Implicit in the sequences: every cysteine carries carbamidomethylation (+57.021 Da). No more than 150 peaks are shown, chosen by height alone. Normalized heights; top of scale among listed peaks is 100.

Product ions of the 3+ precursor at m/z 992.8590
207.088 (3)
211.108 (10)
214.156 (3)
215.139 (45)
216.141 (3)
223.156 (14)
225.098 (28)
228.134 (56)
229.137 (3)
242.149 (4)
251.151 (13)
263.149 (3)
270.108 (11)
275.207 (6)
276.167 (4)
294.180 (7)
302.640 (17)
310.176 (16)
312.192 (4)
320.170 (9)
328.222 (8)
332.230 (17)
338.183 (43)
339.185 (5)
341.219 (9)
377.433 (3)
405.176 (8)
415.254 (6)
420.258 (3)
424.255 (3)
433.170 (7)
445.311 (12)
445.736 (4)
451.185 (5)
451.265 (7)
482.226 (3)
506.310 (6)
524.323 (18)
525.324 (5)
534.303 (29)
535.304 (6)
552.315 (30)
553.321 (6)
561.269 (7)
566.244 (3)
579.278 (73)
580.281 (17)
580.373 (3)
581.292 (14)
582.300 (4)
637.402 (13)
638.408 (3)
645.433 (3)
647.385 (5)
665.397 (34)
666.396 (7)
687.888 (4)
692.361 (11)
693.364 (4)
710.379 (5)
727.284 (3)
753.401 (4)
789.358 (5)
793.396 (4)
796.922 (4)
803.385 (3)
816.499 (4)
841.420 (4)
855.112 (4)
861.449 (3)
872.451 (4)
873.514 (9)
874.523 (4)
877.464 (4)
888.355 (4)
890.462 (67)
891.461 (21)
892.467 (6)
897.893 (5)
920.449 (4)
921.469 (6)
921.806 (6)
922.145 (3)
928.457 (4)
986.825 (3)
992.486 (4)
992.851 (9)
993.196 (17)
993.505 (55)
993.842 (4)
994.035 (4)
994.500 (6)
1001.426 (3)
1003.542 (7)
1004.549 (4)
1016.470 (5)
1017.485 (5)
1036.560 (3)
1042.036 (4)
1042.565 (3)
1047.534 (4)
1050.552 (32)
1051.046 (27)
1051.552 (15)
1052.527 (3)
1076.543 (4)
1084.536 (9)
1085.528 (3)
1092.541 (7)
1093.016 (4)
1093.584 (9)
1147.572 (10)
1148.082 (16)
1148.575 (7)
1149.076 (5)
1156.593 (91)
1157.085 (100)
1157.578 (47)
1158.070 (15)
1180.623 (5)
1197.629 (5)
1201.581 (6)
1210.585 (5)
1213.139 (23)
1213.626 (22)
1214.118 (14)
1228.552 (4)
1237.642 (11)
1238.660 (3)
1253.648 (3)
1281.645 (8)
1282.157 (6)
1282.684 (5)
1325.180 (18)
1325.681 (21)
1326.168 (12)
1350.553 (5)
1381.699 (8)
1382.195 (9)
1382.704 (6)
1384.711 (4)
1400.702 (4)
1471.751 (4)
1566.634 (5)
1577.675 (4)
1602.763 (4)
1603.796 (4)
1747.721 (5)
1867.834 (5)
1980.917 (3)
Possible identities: {"TIISHIPDDRLIMSFGSGYGGNSLLGKK": "99%"}
Chemical formula: C132H214N36O40S
Calculated monoisotopic mass: 2975.5539 Da
Matched intensity: 59%
Bond coverage: 19 of 27
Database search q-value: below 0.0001
Residues whose order the peaks leave open: T1-I2, P7-D8, D9-I12, G21-N22, S23-L24
Labelled peaks:
- y2, 275.207
- y3, 332.230
- y4, 445.311
- y4^2+, 223.156
- y6, 645.433
- y8, 816.499
- y9, 873.514
- y10, 1036.560
- y11, 1093.584
- y12, 1180.623
- y13, 1237.642
- y14, 1384.711
- y15, 1471.751
- y16, 1602.763
- y20^2+, 1050.552
- y22^2+, 1156.593
- y23^2+, 1213.139
- y24^2+, 1281.645
- y25^2+, 1325.180
- y26^2+, 1381.699
- b2, 215.139
- b3, 328.222
- b4, 415.254
- b5, 552.315
- b6, 665.397
- b8, 877.464
- b12^2+, 687.888
- b13^2+, 753.401
- b14^2+, 796.922
- b19^2+, 1052.527
- y16-17^2+, 793.396
- y20-17^2+, 1042.036
- y22-18^2+, 1147.572
- b5-18, 534.303
- b6-18, 647.385
- b15-18^2+, 861.449
- b16-17^2+, 890.462
- b23-17^2+, 1201.581
- a6, 637.402
- precursor^3+, 992.851
- int. SH-18, 207.088
- int. SH, 225.098
- int. HI, 251.151
- int. ISH-18, 320.170
- int. ISH, 338.183
- int. IISH, 451.265
- int. PDDRLI, 710.379
- b2 13C, 216.141
- int. ISH 13C, 339.185
- b5-18 13C, 535.304
- b5 13C, 553.321
- a6 13C, 638.408
- b6 13C, 666.396
- y9 13C, 874.523
- y20^2+ 13C, 1051.046
- y20^2+ 13C2, 1051.552
- y22-18^2+ 13C, 1148.082
- y22-18^2+ 13C2, 1148.575
- y22-18^2+ 13C3, 1149.076
- y22^2+ 13C, 1157.085
- y22^2+ 13C2, 1157.578
- y22^2+ 13C3, 1158.070
- y24^2+ 13C, 1282.157
- y25^2+ 13C, 1325.681
- y26^2+ 13C, 1382.195
- y26^2+ 13C2, 1382.704

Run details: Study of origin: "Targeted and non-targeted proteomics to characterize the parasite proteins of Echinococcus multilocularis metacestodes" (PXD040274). The sample was sourced from Echinococcus multilocularis. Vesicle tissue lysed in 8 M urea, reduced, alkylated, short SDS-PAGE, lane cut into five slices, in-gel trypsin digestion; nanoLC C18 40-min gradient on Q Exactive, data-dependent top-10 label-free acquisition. Sample conditions: material: metacestode vesicle tissue; method: nanoLC C18, Q Exactive, data-dependent label-free. The protein sample was treated with trypsin for digestion. Acquired with HCD fragmentation.